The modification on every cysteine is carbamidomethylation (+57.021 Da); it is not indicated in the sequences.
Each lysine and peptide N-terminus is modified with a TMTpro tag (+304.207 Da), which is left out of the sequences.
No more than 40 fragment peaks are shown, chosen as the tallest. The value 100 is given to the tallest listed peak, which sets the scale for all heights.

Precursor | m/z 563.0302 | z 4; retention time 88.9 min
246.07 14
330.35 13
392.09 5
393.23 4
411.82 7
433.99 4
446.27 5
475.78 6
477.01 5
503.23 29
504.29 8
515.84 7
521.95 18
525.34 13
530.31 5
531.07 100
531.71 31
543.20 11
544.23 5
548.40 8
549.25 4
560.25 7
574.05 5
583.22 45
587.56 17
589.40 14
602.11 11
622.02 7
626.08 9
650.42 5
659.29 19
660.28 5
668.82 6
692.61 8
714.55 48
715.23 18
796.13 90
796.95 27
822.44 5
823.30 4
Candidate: NAHS[-18.0106]ATTWSGQYVGGAEAR
Posterior probability: 40%
Other contenders: NAHSATTWS[-18.0106]GQYVGGAEAR, probability 30%; NAHSAT[-18.0106]TWSGQYVGGAEAR, probability 10%; NAHSATT[-18.0106]WSGQYVGGAEAR, probability 10%; another sequence or form, probability 10%
Localization is not certain.
Organism: Streptomyces avidinii
Neutral mass: 2248.092 Da
Annotation, assuming the first:
ion	m/z
b12(2+)	796.13
b11(2+)	714.55
y5	503.23
y7	659.29
y17(3+)	587.56
y2	246.07
y7(2+)	330.35
y6-NH3	543.20
y6	560.25
b9(2+)	622.02
y8(2+)	411.82
y9(2+)	475.78
y4	446.27
y7 13C	660.28
y6-NH3 13C	544.23
b10(2+)	650.42
y8	822.44

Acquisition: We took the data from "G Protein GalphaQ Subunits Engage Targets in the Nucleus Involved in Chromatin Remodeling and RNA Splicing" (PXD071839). The sample is from Homo sapiens. The sample: strain: HEK293A; material: cells; extract: streptavidin pulldown of biotinylated proteins; multiplexed conditions: Galphaq(Q209L)-TurboID, Galphaq(wild type)-TurboID, TurboID-CaaX control. Protease for the digest: trypsin. Acquisition details: instrument Orbitrap Fusion, fragmentation CID. Fragment tolerance: 0.5 m/z.